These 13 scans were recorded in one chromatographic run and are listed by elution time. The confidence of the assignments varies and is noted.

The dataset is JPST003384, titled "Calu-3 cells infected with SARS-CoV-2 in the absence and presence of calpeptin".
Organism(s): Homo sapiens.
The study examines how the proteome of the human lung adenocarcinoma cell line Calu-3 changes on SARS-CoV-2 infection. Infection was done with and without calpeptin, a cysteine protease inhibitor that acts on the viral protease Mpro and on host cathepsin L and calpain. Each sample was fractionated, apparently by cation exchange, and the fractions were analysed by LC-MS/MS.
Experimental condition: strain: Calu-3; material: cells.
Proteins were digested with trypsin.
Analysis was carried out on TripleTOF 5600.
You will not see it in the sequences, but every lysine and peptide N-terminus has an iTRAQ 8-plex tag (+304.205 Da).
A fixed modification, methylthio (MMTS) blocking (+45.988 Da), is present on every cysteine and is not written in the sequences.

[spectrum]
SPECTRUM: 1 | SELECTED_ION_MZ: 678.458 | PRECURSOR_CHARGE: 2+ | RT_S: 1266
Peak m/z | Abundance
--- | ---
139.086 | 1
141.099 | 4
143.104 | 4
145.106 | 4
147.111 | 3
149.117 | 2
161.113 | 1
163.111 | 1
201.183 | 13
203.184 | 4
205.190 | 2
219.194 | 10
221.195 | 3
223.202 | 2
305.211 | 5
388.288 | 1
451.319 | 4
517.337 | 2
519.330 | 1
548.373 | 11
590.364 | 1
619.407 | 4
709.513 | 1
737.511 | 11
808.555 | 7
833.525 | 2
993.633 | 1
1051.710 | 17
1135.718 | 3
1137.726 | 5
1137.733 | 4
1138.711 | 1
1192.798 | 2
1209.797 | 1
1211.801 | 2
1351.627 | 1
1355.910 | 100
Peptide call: unidentified

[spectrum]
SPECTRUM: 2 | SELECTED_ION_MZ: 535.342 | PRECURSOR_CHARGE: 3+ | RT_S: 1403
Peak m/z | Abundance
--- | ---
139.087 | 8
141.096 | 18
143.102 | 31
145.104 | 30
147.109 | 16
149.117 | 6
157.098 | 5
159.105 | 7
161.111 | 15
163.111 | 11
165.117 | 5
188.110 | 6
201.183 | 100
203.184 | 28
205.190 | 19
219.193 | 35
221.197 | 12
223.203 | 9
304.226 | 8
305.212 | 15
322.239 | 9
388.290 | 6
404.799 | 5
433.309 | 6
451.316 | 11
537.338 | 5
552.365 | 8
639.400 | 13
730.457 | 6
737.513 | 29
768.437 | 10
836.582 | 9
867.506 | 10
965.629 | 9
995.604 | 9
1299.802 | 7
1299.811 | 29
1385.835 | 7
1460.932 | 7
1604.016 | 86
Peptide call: unassigned

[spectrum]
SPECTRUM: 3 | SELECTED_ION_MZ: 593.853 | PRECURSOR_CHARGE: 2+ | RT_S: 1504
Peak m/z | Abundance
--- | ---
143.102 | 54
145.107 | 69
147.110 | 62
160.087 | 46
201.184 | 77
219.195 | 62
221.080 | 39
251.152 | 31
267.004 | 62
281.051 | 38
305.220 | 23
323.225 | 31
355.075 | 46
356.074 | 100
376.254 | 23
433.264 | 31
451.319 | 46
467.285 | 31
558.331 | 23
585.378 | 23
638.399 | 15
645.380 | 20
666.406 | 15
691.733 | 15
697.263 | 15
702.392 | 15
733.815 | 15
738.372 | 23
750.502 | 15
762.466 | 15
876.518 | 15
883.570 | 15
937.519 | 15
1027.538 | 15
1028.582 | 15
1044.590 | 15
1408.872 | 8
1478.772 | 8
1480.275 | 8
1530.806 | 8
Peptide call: unidentified

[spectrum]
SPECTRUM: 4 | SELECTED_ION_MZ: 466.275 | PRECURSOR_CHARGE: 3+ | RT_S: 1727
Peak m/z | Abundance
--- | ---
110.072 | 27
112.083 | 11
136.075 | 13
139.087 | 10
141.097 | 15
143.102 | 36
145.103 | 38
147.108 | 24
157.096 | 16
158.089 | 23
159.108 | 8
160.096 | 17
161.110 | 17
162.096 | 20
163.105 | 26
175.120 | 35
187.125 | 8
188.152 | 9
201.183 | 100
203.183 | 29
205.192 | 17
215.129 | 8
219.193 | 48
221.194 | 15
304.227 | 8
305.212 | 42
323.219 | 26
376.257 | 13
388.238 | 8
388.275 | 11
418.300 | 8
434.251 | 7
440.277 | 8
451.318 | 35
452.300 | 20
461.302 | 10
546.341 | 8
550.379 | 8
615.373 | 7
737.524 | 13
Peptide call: not identified

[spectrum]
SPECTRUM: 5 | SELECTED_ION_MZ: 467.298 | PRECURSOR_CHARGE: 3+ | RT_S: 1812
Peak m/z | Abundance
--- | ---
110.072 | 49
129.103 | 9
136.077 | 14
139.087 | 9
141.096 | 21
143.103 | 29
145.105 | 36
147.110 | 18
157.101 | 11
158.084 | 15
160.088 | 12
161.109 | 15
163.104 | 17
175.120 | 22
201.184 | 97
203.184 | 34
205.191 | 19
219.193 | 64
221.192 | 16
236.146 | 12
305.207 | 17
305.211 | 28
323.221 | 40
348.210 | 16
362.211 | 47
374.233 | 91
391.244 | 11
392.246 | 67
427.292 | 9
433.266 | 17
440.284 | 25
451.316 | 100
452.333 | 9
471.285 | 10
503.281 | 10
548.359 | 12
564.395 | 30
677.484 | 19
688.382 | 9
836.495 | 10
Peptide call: SPPHLIK, probability 65%
Annotated peaks: 110.072 -> imm. H, 305.211 -> intact tag, 362.211 -> b4^2, 392.246 -> b1, 451.316 -> y1, 471.285 -> b2-H2O, 564.395 -> y2, 677.484 -> y3, 836.495 -> b5

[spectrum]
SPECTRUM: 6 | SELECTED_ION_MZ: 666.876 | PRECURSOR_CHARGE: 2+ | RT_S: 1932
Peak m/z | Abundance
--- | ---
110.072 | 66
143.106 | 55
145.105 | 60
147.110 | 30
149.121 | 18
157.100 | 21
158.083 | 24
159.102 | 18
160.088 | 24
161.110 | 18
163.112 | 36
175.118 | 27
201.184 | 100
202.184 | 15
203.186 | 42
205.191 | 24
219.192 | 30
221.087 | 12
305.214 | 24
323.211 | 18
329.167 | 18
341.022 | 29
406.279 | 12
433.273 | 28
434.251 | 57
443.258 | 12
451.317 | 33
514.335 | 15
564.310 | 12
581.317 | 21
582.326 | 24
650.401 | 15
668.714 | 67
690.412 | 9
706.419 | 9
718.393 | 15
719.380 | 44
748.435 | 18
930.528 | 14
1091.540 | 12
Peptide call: unassigned

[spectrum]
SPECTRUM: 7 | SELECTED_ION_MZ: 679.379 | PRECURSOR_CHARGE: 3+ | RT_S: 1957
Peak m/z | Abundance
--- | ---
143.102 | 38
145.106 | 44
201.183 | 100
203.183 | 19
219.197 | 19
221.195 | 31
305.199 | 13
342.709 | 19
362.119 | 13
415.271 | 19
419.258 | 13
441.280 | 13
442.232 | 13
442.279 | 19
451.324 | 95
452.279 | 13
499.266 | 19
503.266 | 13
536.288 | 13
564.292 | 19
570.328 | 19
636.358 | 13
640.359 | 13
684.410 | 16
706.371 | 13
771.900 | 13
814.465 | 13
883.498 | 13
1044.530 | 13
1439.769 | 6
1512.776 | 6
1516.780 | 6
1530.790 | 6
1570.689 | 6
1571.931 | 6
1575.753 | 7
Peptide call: unidentified

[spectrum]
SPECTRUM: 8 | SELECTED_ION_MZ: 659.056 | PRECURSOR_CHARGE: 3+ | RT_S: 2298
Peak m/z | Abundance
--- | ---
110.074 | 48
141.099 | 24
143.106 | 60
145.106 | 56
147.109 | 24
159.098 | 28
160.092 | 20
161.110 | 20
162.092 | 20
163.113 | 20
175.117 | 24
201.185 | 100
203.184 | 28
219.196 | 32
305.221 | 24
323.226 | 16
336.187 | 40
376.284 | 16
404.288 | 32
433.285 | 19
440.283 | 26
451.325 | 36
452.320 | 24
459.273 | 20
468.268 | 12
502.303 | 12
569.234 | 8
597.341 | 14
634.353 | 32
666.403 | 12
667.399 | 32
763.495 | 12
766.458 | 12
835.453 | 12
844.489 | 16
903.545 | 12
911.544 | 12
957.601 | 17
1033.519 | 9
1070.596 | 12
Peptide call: no peptide assigned

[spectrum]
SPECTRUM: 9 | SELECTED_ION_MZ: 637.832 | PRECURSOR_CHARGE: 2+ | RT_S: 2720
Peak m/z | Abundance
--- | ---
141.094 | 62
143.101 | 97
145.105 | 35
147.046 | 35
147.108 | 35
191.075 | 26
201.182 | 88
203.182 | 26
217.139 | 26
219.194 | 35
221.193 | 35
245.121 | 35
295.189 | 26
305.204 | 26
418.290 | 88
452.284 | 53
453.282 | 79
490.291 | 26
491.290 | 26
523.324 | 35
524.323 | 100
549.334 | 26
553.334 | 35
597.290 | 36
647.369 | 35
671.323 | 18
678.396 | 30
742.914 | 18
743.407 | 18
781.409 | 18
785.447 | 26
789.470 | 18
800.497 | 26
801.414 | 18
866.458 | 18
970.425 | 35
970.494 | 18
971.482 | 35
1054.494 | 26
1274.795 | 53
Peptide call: LMEMGFSR, probability 60%
Annotated peaks: 245.121 -> y2-NH3, 418.290 -> b1, 549.334 -> b2, 597.290 -> y5, 866.458 -> b5

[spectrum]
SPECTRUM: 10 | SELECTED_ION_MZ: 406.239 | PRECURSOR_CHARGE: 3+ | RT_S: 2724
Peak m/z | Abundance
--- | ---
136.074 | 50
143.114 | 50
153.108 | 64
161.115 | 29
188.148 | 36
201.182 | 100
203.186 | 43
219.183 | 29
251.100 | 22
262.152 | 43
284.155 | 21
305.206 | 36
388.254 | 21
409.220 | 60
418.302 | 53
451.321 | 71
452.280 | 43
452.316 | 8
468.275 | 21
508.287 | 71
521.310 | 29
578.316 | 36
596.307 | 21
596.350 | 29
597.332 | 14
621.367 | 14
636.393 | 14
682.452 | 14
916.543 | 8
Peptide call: FSGIVFSR, probability 85%
Species: Homo sapiens
Annotated peaks: 262.152 -> y2, 409.220 -> y3, 452.280 -> b1, 508.287 -> y4, 521.310 -> b2-H2O, 578.316 -> b3-H2O, 621.367 -> y5

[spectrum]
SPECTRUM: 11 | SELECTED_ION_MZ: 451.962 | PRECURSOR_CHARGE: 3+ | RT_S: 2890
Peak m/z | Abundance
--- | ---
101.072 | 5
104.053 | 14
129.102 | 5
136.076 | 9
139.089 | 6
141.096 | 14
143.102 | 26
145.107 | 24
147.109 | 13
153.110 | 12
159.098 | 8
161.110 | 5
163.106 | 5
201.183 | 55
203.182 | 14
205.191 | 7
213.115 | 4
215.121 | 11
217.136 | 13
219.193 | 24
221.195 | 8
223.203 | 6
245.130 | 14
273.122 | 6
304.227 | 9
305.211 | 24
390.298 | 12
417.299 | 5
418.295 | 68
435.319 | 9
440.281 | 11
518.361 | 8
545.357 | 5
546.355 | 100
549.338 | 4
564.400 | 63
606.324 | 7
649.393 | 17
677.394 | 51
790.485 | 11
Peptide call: unassigned

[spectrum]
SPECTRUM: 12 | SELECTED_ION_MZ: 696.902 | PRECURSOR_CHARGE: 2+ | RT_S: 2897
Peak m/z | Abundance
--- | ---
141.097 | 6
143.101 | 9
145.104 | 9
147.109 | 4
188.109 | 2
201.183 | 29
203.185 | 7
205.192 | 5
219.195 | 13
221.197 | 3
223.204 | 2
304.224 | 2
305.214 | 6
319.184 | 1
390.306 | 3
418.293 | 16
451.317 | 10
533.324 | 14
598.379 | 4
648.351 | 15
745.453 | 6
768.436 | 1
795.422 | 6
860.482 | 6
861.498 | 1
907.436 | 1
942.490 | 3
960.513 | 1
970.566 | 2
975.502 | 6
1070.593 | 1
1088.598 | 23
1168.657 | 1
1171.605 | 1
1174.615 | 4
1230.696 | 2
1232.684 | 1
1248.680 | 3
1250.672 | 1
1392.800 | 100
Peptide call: no peptide assigned

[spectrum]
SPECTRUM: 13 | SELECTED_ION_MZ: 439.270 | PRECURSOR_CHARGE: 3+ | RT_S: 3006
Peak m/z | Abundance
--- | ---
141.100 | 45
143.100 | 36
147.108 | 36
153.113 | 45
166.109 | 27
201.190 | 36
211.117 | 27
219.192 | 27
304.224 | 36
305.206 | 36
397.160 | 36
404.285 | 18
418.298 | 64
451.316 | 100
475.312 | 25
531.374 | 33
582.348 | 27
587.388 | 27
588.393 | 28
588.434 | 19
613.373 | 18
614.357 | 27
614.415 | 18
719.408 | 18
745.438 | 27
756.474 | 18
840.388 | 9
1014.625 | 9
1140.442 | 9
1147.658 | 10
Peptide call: unassigned